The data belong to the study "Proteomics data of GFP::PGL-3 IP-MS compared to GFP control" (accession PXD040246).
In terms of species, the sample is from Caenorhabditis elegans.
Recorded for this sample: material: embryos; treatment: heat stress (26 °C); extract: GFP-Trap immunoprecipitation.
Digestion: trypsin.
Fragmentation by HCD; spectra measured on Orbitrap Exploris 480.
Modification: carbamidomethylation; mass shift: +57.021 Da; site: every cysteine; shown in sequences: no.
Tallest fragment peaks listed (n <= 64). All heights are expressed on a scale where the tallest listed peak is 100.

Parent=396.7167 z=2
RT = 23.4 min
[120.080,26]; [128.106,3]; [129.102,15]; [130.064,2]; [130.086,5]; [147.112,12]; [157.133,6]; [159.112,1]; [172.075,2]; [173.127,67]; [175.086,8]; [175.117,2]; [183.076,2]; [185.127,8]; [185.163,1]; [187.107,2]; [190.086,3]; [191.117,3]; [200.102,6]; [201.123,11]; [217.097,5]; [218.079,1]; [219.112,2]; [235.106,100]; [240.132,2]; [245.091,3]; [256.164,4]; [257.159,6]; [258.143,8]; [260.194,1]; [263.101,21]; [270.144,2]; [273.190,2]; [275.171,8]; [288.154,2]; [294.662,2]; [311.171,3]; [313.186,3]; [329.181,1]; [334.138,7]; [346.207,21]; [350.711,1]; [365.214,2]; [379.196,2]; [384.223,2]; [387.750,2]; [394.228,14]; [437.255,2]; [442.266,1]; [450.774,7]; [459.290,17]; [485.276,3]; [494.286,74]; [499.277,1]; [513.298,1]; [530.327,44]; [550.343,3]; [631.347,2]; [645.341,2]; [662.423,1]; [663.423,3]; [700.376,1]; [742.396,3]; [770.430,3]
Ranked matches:
1. DFAIAQK	near certain, 99%
Mods: none; Theoretical neutral mass: 791.4178 Da; Mass error: +1.4 ppm; Neutral mass: 791.419 Da
Ion assignments: 235.106 is a2, 530.327 is y5, 120.080 is imm. F, 346.207 is y3, 263.101 is b2, 459.290 is y4, 129.102 is y1-H2O, 147.112 is y1, 258.143 is y2-NH3, 275.171 is y2, 185.127 is internal-AI, 334.138 is b3, 157.133 is internal-AI-CO, 200.102 is internal-AQ, 257.159 is y2-H2O, 130.086 is y1-NH3, 256.164 is internal-AIA, 245.091 is b2-H2O, 191.117 is internal-FA-CO, 313.186 is internal-IAQ, 384.223 is internal-AIAQ, 219.112 is internal-FA, 329.181 is y3-NH3, 442.266 is y4-NH3, 513.298 is y5-NH3